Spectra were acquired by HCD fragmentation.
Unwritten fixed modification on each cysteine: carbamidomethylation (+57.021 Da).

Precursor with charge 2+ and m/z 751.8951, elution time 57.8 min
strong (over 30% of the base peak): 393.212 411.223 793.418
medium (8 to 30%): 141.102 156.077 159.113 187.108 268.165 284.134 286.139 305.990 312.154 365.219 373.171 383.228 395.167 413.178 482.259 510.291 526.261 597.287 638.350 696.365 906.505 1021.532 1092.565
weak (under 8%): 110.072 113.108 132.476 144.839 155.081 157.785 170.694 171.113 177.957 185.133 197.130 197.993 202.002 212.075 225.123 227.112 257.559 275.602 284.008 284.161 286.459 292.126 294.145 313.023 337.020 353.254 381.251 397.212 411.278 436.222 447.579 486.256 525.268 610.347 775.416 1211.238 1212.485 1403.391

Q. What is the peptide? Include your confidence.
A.
1. [-17.0265]-QISVADLPGLIEGAH 0.99

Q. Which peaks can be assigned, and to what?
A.
110.07: H immonium
155.08: int. PG
156.08: y1
159.11: int. SV-CO
171.11: int. VA
187.11: int. SV
197.13: a2
225.12: b2
227.11: y2
268.17: int. LPG
284.13: y3
284.16: a3
286.14: int. VAD
294.15: b3-H2O
312.15: b3
373.17: int. SVAD
381.25: int. LPGL
383.23: a4
393.21: b4-H2O
395.17: y4-H2O
397.21: y8^2
411.22: b4
413.18: y4
482.26: b5
510.29: int. PGLIE
526.26: y5
597.29: b6
696.37: y7
793.42: y8
906.51: y9
1021.53: y10
1092.57: y11

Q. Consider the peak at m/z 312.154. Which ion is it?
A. m/z 312.154 is labelled b3, which refers to the first 3 residues (QIS), charge 1+.

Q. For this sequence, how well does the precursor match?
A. The error is -1.3 ppm, given a calculated m/z of 751.8961.

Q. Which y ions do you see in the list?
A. y1, y2, y3, y4, y5, y7, y8, y9, y10 and y11.

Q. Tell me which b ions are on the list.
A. b2, b3, b4, b5 and b6.